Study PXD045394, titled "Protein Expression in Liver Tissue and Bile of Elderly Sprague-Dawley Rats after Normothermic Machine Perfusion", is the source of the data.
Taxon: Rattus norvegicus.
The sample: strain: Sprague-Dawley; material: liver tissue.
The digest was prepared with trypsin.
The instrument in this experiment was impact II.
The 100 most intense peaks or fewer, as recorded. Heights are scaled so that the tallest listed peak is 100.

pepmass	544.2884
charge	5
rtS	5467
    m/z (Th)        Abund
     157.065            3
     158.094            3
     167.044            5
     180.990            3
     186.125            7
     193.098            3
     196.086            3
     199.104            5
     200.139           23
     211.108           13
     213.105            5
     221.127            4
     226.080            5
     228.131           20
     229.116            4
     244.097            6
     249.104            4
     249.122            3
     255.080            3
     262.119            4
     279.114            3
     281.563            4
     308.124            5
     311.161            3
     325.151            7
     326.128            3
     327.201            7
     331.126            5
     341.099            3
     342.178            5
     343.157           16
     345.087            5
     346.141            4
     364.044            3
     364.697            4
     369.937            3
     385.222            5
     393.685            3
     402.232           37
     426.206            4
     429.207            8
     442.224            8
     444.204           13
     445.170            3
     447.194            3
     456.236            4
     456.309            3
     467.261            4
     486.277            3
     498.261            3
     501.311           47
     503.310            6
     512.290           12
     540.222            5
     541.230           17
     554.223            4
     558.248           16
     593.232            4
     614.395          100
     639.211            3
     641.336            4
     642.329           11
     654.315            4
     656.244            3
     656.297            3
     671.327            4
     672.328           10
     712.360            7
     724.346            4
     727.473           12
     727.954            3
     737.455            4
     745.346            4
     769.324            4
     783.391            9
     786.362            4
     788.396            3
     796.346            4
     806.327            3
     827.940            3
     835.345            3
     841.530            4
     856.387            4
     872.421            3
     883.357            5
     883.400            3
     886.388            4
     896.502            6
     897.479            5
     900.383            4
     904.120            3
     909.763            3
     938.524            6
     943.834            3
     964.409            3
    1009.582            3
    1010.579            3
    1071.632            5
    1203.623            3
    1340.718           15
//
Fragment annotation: 158.094 -> y1-17, 200.139 -> a2, 211.108 -> b2-17, 228.131 -> b2, 327.201 -> b3, 442.224 -> b4, 512.290 -> y4, 641.336 -> y5, 672.328 -> b6-18, 712.360 -> y6, 896.502 -> y8, 1009.582 -> y9, 1010.579 -> y9 13C, 1340.718 -> y12
Sequence: NLVDFTFVENVVHGHILAAEHLSR
Estimated probability: 0.90
Not ruled out: nothing close
Mods: none | Cleavages seen: 9 of 23 | Source protein: Sterol-4-alpha-carboxylate 3-dehydrogenase, decarboxylating (Nsdhl, Q5PPL3) | Protein positions: 222-245 | Protein's organism: Rattus norvegicus | Measured neutral mass: 2716.406 Da | Residues whose order the peaks leave open: N1-L2, F5-V12, H13-H15, L17-A18, H21-R24
Probable co-eluting peptide: NLNSEIDNILVNLR/3 at m/z 542.96, with 342.178 -> b3, 429.207 -> b4, 501.311 -> y4, 558.248 -> b5, 614.395 -> y5, 786.362 -> b7